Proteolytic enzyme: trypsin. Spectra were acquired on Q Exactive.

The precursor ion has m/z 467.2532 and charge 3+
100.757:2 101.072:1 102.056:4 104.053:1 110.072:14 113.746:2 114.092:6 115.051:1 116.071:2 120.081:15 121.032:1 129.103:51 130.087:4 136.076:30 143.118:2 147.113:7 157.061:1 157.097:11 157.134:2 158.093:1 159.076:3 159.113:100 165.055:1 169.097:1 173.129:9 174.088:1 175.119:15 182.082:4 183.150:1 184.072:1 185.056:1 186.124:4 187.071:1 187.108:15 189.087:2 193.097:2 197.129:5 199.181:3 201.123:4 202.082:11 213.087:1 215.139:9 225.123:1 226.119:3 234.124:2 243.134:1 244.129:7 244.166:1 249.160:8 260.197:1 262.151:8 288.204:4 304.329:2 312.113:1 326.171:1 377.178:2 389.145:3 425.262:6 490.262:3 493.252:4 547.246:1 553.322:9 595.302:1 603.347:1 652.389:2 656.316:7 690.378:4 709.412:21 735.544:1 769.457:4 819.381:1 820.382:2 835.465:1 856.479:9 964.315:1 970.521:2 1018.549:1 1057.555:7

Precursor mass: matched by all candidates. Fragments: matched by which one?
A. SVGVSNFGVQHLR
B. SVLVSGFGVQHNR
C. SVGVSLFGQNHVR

Best fit: A
Totals of matched b and y ions: 11 for A, 3 for B and 6 for C.

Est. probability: 99%
Identified fragments:
- 101.072: immonium Q
- 110.072: immonium H
- 120.081: immonium F
- 129.103: internal-VG-CO
- 157.097: internal-VG
- 158.093: y1-NH3
- 159.113: a2
- 169.097: b2-H2O
- 174.088: internal-SN-CO
- 175.119: y1
- 184.072: internal-SN-H2O
- 187.108: b2
- 202.082: internal-SN
- 226.119: b3-H2O
- 244.129: b3
- 288.204: y2
- 425.262: y3
- 553.322: y4
- 652.389: y5
- 709.412: y6
- 856.479: y7
- 970.521: y8
- 1057.555: y9